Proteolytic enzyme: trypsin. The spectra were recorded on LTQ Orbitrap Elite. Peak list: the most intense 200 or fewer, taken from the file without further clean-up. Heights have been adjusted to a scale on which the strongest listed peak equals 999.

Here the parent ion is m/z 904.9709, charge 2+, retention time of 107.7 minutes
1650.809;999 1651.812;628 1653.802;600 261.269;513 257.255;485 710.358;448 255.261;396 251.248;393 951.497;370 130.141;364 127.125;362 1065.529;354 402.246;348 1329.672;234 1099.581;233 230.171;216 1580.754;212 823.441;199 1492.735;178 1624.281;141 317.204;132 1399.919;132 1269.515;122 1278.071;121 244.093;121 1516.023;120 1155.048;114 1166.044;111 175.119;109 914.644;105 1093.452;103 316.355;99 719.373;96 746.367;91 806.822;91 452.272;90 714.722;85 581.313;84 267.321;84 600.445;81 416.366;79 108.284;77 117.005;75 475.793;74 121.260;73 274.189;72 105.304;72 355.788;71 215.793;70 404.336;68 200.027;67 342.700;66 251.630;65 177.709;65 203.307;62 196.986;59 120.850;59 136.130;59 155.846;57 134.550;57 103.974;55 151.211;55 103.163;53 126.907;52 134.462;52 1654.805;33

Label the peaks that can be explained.
y1 175.12; y2 274.19; y3 402.25; y9 1099.58; y11 1329.67; y12 1492.74; b1 317.20; b3 581.31; b4 710.36; b5 823.44; b6 951.50; b7 1065.53; a2 452.27; intact tag 230.17; reporter 127.13; reporter 130.14

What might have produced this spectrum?
[+229.1629]-SYTELQNVQDQVR
Posterior probability: 99%

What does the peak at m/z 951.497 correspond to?
The ion b6 gives the peak at m/z 951.497; it corresponds to the first 6 residues (SYTELQ), charge 1+.